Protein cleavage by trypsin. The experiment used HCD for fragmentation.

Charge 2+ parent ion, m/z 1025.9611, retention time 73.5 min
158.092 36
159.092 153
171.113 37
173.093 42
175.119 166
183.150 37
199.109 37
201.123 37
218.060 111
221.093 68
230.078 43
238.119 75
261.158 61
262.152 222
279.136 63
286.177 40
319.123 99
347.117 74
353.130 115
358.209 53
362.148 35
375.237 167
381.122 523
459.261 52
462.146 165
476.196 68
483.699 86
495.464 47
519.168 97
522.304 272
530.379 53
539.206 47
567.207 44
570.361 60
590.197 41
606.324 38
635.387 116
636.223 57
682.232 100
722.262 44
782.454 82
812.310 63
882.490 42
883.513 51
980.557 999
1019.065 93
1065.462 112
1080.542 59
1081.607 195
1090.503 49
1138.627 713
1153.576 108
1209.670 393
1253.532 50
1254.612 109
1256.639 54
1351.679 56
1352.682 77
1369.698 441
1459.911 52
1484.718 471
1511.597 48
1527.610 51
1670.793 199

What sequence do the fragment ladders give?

The uncharged mass of the precursor at m/z 1025.9611 (2+) is 2049.908 Da.

Reading the y ions from the C-terminus, with water plus a proton (19.018) as the start:
y1 175.119: +156.101 = R
y2 262.152: +87.033 = S
y3 375.237: +113.085 = L/I
y4 522.304: +147.067 = F
y5 635.387: +113.083 = L/I
y6 782.454: +147.067 = F
y7 883.513: +101.059 = T
y8 980.557: +97.044 = P
y9 1081.607: +101.050 = T
y10 1138.627: +57.020 = G
y11 1209.670: +71.043 = A
y12 1369.698: +160.028 = C(+57.02)
y13 1484.718: +115.020 = D
y14 1670.793: +186.075 = W
Step from the final y ion to the whole peptide (MH+): 380.12 = a stretch that the mass alone does not identify

b series, reading in from the N-terminus, initial value a proton (1.007):
b2 221.093: +220.086 = maybe G + Y; order not shown
b3 381.122: +160.029 = C(+57.02)
b4 567.207: +186.085 = W
b5 682.232: +115.025 = D

Together the steps give <220.086>C(+57.02)WDC(+57.02)AGTPTFLFLSR, with each open stretch written as its mass. I and L are not distinguished.

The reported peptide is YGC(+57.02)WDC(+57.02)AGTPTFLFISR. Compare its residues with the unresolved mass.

The gap of 220.086 is YG, calculated 220.085.
Whole peptide: calculated 2049.908 Da, measured 2049.908.

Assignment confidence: 0.99
Ions assigned: y1-NH3 at 158.09, imm(W) at 159.09, TP-CO internal at 171.11, y1 at 175.12, TP internal at 199.11, IS internal at 201.12, GC(+57.02) internal at 218.06, b2 at 221.09, FL internal at 261.16, y2 at 262.15, C(+57.02)W-CO internal at 319.12, C(+57.02)W internal at 347.12, a3 at 353.13, y3-NH3 at 358.21, y3 at 375.24, b3 at 381.12, PTFL internal at 459.26, C(+57.02)WD internal at 462.15, GC(+57.02)WD internal at 519.17, y4 at 522.30, a4 at 539.21, b4 at 567.21, y5 at 635.39, b5 at 682.23, y6 at 782.45, y7 at 883.51, y8 at 980.56, y9 at 1081.61, y10 at 1138.63, y11 at 1209.67, y12-H2O at 1351.68, y12-NH3 at 1352.68, y12 at 1369.70, y13 at 1484.72, b13-H2O at 1511.60, y14 at 1670.79